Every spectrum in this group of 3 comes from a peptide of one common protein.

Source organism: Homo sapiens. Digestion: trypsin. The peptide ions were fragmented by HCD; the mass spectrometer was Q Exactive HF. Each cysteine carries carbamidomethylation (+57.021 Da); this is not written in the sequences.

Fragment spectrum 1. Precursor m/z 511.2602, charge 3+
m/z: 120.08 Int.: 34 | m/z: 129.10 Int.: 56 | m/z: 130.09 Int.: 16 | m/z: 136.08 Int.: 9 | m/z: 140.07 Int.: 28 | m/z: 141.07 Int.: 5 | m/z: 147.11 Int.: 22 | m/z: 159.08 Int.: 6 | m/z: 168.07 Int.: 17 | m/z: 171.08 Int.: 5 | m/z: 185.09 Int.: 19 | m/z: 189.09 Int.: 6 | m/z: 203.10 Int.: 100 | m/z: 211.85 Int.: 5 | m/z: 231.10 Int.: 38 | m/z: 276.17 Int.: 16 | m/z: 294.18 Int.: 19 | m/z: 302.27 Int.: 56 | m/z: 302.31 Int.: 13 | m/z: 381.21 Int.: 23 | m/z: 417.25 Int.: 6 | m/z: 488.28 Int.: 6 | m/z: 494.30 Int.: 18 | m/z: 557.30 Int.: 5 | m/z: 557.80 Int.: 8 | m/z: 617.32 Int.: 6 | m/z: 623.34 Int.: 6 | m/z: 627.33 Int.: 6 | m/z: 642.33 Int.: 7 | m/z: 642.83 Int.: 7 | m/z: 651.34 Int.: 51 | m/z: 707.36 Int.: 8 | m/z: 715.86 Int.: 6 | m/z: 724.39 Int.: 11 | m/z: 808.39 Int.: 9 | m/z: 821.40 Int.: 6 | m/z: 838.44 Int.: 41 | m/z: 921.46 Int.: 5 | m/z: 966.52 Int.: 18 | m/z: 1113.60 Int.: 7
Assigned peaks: 147.11 [y1 +K], 294.18 [y2 +F], 381.21 [y3 +S], 494.30 [y4 +I], 623.34 [y5 +E], 724.39 [y6 +T], 838.44 [y7 +N], 966.52 [y8 +K], 1113.60 [y9 +F], 557.30 [y9++], 651.34 [y11++ +ST], 715.86 [y12++ +E], 231.10 [b2 +TE], 808.39 [b7], 129.10 [y1-H2O], 130.09 [y1-NH3], 276.17 [y2-H2O], 707.36 [y6-NH3], 821.40 [y7-NH3], 642.33 [y11-H2O++], 642.83 [y11-NH3++], 203.10 [a2], 171.08 [internal-ST-H2O], 189.09 [internal-ST], 120.08 [immonium F]
ID: TESTFKNTEISFK (99%)

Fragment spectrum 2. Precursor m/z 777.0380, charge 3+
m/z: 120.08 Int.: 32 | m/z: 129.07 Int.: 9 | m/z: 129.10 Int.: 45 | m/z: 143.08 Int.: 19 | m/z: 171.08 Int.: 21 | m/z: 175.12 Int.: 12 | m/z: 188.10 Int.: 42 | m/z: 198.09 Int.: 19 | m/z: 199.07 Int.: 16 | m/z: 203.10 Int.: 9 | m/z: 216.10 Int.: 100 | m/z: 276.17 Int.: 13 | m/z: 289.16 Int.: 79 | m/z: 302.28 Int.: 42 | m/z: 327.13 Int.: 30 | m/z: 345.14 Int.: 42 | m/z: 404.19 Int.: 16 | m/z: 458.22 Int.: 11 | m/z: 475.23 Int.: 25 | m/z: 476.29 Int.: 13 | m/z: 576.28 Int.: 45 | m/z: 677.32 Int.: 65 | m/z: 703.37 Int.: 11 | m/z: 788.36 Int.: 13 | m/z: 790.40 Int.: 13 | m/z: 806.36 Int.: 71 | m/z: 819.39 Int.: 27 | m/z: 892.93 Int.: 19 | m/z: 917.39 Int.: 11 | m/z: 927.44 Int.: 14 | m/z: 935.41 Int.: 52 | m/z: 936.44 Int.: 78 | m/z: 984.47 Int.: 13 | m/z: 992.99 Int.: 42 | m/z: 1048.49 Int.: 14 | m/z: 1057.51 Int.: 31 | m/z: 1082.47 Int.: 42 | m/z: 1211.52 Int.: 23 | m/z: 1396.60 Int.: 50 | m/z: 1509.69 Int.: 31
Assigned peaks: 175.12 [y1 +R], 289.16 [y2 +N], 404.19 [y3 +D], 475.23 [y4 +A], 576.28 [y5 +T], 677.32 [y6 +T], 806.36 [y7 +E], 935.41 [y8 +E], 1082.47 [y9 +F], 1211.52 [y10 +E], 1396.60 [y12 +GQ], 1509.69 [y13 +L], 819.39 [y14++ +K], 892.93 [y15++ +F], 936.44 [y16++ +S], 992.99 [y17++ +I], 1057.51 [y18++ +E], 216.10 [b2 +NT], 345.14 [b3 +E], 788.36 [y7-H2O], 917.39 [y8-H2O], 927.44 [y16-H2O++], 984.47 [y17-NH3++], 1048.49 [y18-H2O++], 198.09 [b2-H2O], 199.07 [b2-NH3], 327.13 [b3-H2O], 188.10 [a2], 203.10 [internal-TT], 276.17 [internal-FK], 476.29 [internal-ISFK], 120.08 [immonium F]
ID: NTEISFKLGQEFEETTADNR (99%)

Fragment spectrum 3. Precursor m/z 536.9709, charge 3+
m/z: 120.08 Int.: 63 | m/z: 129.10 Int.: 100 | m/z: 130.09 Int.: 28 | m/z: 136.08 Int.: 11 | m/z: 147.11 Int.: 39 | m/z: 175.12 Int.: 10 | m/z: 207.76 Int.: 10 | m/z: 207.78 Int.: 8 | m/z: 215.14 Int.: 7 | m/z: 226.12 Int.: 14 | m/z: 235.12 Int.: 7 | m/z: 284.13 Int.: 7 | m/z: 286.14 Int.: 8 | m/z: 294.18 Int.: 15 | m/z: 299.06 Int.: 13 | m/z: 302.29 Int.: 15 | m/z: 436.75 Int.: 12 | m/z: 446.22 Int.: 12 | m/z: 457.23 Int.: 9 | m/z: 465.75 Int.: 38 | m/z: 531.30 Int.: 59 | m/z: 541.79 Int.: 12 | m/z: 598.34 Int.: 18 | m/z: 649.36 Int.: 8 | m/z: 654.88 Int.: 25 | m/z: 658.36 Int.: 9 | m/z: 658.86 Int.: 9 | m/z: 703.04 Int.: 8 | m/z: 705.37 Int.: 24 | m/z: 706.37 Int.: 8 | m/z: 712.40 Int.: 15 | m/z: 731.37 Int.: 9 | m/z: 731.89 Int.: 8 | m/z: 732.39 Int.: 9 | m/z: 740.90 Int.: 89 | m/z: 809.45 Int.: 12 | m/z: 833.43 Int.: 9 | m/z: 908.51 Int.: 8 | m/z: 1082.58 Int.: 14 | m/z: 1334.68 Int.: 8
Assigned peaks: 147.11 [y1 +K], 294.18 [y2 +F], 1082.58 [y9], 541.79 [y9++], 598.34 [y10++ +I], 654.88 [y11++ +I], 712.40 [y12++ +D], 740.90 [y13++ +G], 658.36 [b12++], 731.89 [b13++ +F], 129.10 [y1-H2O], 130.09 [y1-NH3], 732.39 [y13-NH3++], 284.13 [b3-NH3], 649.36 [b12-H2O++], 531.30 [precursor-NH3+++], 215.14 [internal-IT], 286.14 [internal-GDI], 120.08 [immonium F], 658.86 [b12++ isotope]
ID: KGDIITIRTESTFK (99%)

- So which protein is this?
  Myelin P2 protein (PMP2, P02689).

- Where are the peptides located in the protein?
  KGDIITIRTESTFK (46-59), TESTFKNTEISFK (54-66), NTEISFKLGQEFEETTADNR (60-79).

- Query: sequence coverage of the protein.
  In residues: 34 of 132, or 26%.